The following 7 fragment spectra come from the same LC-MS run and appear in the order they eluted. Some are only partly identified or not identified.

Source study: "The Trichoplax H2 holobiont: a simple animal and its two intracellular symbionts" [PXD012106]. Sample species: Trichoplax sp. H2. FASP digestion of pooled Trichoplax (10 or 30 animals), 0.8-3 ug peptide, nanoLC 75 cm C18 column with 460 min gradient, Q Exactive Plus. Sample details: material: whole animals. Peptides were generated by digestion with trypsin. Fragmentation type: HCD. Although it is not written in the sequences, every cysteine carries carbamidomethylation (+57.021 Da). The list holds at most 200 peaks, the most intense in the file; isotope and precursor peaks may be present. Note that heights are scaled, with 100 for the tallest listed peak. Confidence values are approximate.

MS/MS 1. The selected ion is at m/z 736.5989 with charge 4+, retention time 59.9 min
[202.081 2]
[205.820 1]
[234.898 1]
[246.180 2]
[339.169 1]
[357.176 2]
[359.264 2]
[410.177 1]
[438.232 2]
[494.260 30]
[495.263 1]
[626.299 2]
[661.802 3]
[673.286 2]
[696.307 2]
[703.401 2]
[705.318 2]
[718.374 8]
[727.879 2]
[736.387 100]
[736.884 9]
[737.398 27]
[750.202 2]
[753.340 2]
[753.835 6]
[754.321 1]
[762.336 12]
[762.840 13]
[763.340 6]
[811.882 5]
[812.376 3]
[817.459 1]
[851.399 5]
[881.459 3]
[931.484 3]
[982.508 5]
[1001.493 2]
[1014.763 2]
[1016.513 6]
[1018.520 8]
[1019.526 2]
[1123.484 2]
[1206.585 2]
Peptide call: ASNKPSEHPTSADSNVNSTSNNDQTLVK at M+1
Estimated confidence: very likely, 90%
Bonds covered: 11 of 27
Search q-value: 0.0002
Residues the ladder does not order: A1-H8, P9-D13, S18-T19, D23-T25, V27-K28
Ion assignments: 246.180 y(2), 357.176 internal-PTSA, 359.264 y(3), 661.802 b(13)(2+), 696.307 b(14)-18(2+), 703.401 y(6), 705.318 b(14)(2+), 753.340 b(15)-18(2+), 753.835 b(15)-17(2+), 762.336 b(15)(2+), 762.840 b(15)(2+) iso1, 763.340 b(15)(2+) iso2, 811.882 b(16)(2+), 812.376 b(16)(2+) iso1, 851.399 b(8), 931.484 y(8), 1001.493 y(9)-17, 1018.520 y(9), 1019.526 y(9) iso1, 1206.585 y(11)

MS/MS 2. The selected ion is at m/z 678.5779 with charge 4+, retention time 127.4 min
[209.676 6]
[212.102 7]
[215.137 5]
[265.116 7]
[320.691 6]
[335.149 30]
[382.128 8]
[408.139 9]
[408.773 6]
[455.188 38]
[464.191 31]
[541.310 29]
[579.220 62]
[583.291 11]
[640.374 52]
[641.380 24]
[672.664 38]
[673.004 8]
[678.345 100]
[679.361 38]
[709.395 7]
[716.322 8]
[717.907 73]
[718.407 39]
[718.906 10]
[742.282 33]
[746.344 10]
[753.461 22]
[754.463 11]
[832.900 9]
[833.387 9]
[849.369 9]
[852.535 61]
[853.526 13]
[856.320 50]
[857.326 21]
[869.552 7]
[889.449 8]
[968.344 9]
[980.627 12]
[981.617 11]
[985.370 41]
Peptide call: RPTSVVLVKPNQDYQENYDECR at M+1
Estimated confidence: near certain, 99%
Bonds covered: 12 of 21
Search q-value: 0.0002
Residues the ladder does not order: R1-V5, P10-D13, Y14-Q15, C21-R22
Ion assignments: 212.102 internal-PN, 320.691 b(6)(2+), 335.149 y(2), 408.139 internal-YDE, 455.188 internal-PNQD, 464.191 y(3), 541.310 b(5), 579.220 y(4), 640.374 b(6), 641.380 b(6) iso1, 709.395 b(13)-17(2+), 717.907 b(13)(2+), 718.407 b(13)(2+) iso1, 718.906 b(13)(2+) iso2, 742.282 y(5), 753.461 b(7), 754.463 b(7) iso1, 852.535 b(8), 856.320 y(6), 857.326 y(6) iso1, 968.344 y(7)-17, 980.627 b(9), 985.370 y(7)

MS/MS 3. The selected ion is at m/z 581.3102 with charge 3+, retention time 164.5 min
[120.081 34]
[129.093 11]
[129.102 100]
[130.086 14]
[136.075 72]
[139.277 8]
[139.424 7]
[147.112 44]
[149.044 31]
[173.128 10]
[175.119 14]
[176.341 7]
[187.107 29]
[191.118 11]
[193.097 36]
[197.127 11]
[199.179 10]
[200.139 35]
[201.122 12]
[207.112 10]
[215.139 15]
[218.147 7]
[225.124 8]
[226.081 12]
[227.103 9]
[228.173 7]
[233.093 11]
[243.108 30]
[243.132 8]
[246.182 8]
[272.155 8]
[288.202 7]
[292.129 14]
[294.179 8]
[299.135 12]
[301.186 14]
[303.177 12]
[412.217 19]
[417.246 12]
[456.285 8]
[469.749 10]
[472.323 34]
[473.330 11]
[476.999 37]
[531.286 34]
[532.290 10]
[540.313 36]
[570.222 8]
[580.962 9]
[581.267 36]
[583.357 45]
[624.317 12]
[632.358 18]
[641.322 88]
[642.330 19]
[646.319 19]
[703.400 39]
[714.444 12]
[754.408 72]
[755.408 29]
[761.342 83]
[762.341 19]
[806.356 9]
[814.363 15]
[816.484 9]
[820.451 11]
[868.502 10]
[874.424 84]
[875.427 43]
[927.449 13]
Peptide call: DVKPSNILLDDNGNVK at M+1
Estimated confidence: near certain, 99%
Bonds covered: 9 of 15
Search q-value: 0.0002
Residues the ladder does not order: D1-N6, G13-N14
Ion assignments: 129.102 y(1)-18, 130.086 y(1)-17, 147.112 y(1), 187.107 a(2), 246.182 y(2), 299.135 internal-PSN, 412.217 internal-PSNI, 417.246 y(4), 531.286 y(5), 532.290 y(5) iso1, 641.322 b(6), 642.330 b(6) iso1, 646.319 y(6), 754.408 b(7), 755.408 b(7) iso1, 761.342 y(7), 762.341 y(7) iso1, 874.424 y(8), 875.427 y(8) iso1

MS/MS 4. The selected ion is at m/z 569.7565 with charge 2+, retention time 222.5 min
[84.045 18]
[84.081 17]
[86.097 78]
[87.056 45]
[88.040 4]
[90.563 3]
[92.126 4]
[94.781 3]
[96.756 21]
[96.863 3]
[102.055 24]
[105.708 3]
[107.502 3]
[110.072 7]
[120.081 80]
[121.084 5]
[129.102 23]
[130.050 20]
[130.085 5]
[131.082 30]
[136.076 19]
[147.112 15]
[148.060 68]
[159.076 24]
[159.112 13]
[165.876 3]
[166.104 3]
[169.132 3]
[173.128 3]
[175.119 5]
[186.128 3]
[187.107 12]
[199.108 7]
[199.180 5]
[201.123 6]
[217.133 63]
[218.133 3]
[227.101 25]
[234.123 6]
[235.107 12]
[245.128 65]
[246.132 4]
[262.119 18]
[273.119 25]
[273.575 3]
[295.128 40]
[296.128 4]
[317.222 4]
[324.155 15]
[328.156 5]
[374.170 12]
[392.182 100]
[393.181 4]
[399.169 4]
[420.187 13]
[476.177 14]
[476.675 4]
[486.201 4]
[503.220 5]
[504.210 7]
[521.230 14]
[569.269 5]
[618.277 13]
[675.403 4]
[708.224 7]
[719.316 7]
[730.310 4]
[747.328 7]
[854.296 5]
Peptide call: SANFTPEPFE
Estimated confidence: likely, 75%
Close rivals: none of these - long shot, 25%
Ion assignments: 84.045 immonium E-18, 87.056 immonium N, 102.055 immonium E, 120.081 immonium F, 121.084 immonium F iso1, 130.050 y(1)-18, 131.082 a(2), 148.060 y(1), 159.076 b(2), 199.108 internal-TP, 227.101 internal-PE, 234.123 internal-NF-28, 245.128 a(3), 246.132 a(3) iso1, 262.119 internal-NF, 273.119 b(3), 295.128 y(2), 296.128 y(2) iso1, 324.155 internal-PEP, 374.170 y(3)-18, 392.182 y(3), 420.187 b(4), 503.220 b(5)-18, 504.210 b(5)-17, 521.230 b(5), 719.316 y(6), 730.310 b(7)-17, 747.328 b(7)

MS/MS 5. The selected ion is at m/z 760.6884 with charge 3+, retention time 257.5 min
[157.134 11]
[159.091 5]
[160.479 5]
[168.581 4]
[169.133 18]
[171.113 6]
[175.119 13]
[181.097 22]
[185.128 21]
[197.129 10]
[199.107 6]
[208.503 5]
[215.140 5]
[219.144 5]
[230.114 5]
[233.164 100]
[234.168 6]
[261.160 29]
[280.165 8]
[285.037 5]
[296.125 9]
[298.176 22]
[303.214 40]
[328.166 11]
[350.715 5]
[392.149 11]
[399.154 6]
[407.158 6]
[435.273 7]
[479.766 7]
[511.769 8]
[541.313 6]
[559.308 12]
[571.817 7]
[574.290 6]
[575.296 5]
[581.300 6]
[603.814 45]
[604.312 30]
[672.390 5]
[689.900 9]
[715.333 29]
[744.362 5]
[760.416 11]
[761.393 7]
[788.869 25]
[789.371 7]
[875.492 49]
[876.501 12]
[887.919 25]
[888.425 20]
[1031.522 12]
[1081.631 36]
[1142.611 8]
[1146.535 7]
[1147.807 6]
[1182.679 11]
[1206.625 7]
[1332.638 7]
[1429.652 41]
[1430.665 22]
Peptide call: LFEDPTFPAN[Deamidated]DSSLYYDKR at M+1
Estimated confidence: likely, 80%
Close rivals: none of these - long shot, 20%
Ion assignments: 171.113 internal-PT-28, 175.119 y(1), 181.097 internal-PT-18, 199.107 internal-PT, 233.164 a(2), 234.168 a(2) iso1, 261.160 b(2), 303.214 y(2), 581.300 y(4), 715.333 y(12)(2+), 744.362 y(5), 788.869 y(13)(2+), 789.371 y(13)(2+) iso1, 887.919 y(15)(2+), 888.425 y(15)(2+) iso1, 1031.522 y(8), 1146.535 y(9), 1429.652 y(12), 1430.665 y(12) iso1

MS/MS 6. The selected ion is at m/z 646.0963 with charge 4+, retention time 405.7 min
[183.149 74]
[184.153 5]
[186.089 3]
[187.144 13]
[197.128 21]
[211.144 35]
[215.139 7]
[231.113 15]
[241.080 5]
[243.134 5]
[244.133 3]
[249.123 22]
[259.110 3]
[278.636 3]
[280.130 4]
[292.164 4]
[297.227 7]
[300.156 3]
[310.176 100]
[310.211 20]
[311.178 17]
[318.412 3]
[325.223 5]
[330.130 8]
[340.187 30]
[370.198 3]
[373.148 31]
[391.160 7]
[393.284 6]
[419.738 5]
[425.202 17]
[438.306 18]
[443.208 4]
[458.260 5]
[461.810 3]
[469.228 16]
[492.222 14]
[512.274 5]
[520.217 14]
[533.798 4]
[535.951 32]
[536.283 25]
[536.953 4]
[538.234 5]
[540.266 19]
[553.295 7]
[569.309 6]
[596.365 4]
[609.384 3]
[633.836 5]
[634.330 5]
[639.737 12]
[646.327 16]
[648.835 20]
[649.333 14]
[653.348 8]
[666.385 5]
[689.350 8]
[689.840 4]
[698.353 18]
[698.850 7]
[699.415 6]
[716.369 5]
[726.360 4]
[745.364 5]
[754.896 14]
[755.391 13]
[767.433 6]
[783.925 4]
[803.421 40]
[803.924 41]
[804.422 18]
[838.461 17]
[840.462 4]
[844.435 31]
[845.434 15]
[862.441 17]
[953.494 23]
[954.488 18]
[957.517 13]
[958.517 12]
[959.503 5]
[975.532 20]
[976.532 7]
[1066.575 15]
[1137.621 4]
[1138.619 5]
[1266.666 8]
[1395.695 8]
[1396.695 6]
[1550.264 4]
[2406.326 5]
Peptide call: EFNFKPVIPLEEAIDATIKDYK at M+1
Estimated confidence: near certain, 99%
Bonds covered: 16 of 21
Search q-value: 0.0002
Residues the ladder does not order: E1-N3, K5-V7, Y21-K22
Ion assignments: 183.149 internal-IP-28, 184.153 internal-IP-28 iso1, 187.144 internal-TI-28, 197.128 internal-PV, 211.144 internal-IP, 215.139 internal-TI, 243.134 internal-LE, 249.123 a(2), 259.110 b(2)-18, 292.164 y(2)-18, 300.156 internal-AID, 310.176 y(2), 310.211 internal-PVI, 311.178 y(2) iso1, 325.223 internal-KPV, 330.130 internal-EEA, 340.187 internal-PLE, 373.148 b(3)-18, 391.160 b(3), 419.738 y(7)(2+), 425.202 y(3), 438.306 internal-KPVI, 458.260 internal-TIKD, 469.228 internal-PLEE, 520.217 b(4)-18, 533.798 y(9)(2+), 535.951 y(14)(3+), 536.283 y(14)(3+) iso1, 538.234 b(4), 540.266 internal-PLEEA, 553.295 y(4), 569.309 y(10)(2+), 633.836 y(11)(2+), 653.348 internal-PLEEAI, 666.385 y(5), 689.350 y(12)-18(2+), 689.840 y(12)-17(2+), 698.353 y(12)(2+), 698.850 y(12)(2+) iso1, 745.364 b(6)-18, 754.896 y(13)(2+), 767.433 y(6), 803.421 y(14)(2+), 803.924 y(14)(2+) iso1, 804.422 y(14)(2+) iso2, 838.461 y(7), 844.435 b(7)-18, 845.434 b(7)-18 iso1, 862.441 b(7), 953.494 y(8), 957.517 b(8)-18, 958.517 b(8)-18 iso1, 975.532 b(8), 976.532 b(8) iso1, 1066.575 y(9), 1137.621 y(10), 1138.619 y(10) iso1, 1266.666 y(11), 1395.695 y(12), 1396.695 y(12) iso1

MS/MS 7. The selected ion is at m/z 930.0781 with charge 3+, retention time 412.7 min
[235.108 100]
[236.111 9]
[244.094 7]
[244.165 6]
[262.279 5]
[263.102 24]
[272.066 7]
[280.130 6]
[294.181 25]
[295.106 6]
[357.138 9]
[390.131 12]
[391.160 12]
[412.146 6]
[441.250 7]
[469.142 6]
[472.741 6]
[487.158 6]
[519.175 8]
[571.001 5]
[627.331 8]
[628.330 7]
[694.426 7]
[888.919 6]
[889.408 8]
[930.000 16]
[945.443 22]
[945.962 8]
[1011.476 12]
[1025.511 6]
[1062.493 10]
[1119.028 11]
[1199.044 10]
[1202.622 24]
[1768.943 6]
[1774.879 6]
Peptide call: DFQCNTMLENYEDEIEKWFFK at M+2
Estimated confidence: very likely, 85%
Close rivals: none of these - long shot, 15%
Bonds covered: 7 of 20
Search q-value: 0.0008
Residues the ladder does not order: D1-F2, C4-M7, E9-K17, F20-K21
Ion assignments: 235.108 a(2), 236.111 a(2) iso1, 244.094 internal-EN, 263.102 b(2), 294.181 y(2), 391.160 b(3), 441.250 y(3), 627.331 y(4), 628.330 y(4) iso1, 888.919 y(13)(2+), 945.443 y(14)(2+)